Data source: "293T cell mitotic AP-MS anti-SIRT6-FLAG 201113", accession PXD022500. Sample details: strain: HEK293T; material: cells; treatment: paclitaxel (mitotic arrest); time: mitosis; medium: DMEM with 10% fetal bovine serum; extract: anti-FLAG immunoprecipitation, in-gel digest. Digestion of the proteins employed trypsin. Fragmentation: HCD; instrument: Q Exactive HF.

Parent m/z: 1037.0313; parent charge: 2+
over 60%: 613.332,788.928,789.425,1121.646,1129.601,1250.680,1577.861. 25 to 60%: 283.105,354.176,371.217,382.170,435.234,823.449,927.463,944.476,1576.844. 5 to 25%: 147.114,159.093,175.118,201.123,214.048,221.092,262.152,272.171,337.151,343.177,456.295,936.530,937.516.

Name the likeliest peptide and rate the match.
YGFEPTQEGKLFQLYPR
How sure: 0.99
Next best: none in contention

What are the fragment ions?
y(1) (175.118) | b(2) (221.092) | y(2) (272.171) | y(3) (435.234) | y(13)++ (788.928) | y(13)++ iso1 (789.425) | y(6) (823.449) | y(7) (936.530) | y(9) (1121.646) | y(10) (1250.680) | y(13) (1576.844)

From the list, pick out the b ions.
b2.

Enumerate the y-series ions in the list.
y1, y2, y3, y6, y7, y9, y10 and y13.

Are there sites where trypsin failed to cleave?
Yes, 1; the enzyme did not cut after K10.